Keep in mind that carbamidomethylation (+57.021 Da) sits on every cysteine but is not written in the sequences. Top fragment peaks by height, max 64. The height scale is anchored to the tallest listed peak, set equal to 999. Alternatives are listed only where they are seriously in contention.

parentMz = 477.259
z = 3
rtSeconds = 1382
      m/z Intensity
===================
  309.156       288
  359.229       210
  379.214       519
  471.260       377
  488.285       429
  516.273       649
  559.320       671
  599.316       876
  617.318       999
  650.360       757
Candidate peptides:
- RIVDDTITHFGR (confidence 90%)
Molecular formula: C62H100N20O19
Protein: 11-beta-hydroxysteroid dehydrogenase 1A (HSD1, P0DKC5)
Position in protein: 114-125
Taxon: Arabidopsis thaliana
Order taken from the database: R1-D5, T6-I7, F10-R12
Peak assignments:
mz,ion
309.156,y5++
379.214,y3
471.260,precursor-H2O+++
516.273,y4
599.316,b5
617.318,y5

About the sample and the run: The origin of the sample is Arabidopsis thaliana. Recorded for this sample: material: rosette leaf, StrepTactin affinity eluate. The proteins underwent trypsin digestion. Analysis was carried out on Q Exactive.